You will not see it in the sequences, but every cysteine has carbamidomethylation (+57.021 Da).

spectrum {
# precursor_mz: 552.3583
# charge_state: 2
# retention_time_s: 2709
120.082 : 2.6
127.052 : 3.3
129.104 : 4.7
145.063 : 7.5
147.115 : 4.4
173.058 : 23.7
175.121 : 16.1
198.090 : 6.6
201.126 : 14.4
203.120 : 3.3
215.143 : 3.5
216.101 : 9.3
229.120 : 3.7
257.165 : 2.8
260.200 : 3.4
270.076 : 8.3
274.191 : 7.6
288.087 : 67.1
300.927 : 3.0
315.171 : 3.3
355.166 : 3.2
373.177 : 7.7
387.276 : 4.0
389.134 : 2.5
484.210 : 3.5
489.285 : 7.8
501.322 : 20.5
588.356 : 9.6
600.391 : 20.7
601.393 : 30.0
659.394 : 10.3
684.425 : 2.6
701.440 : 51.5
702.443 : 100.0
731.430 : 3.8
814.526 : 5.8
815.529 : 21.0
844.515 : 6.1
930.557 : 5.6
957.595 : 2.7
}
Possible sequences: {"RAYQLVLLK": "90%"}
Mods: none | Molecular formula: C52H90N14O12 | Precursor mass error: +14.3 ppm | Intensity explained: 5% | Cleavages seen: 3 of 8 | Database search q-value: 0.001 | Protein match: Class I SAM-dependent methyltransferase (BTBSAS_10280, A0A1D2LXR1) | Location: 77-85 | Species: Brochothrix thermosphacta | Neutral mass: 1102.702 Da | Order not fixed by the main ion series: R1-V6
Peak labels: 844.515: b7, 129.104: y1-H2O, 147.115: y1, 731.430: b6, 260.200: y2, 957.595: b8
Apparently also in the isolation window: DGDITVNIVR (2+), giving 173.058: b2, 175.121: y1, 274.191: y2, 288.087: b3, 387.276: y3, 501.322: y4, 600.391: y5, 701.440: y6, 814.526: y7

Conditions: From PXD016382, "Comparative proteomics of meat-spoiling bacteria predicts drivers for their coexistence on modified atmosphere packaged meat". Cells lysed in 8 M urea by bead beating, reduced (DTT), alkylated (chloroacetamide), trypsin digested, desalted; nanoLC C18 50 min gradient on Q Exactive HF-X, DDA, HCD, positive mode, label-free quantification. Experimental condition: material: bacterial cells; medium: meat simulation medium; time: exponential growth phase. Cleaved with trypsin. Instrument: Q Exactive HF-X, HCD.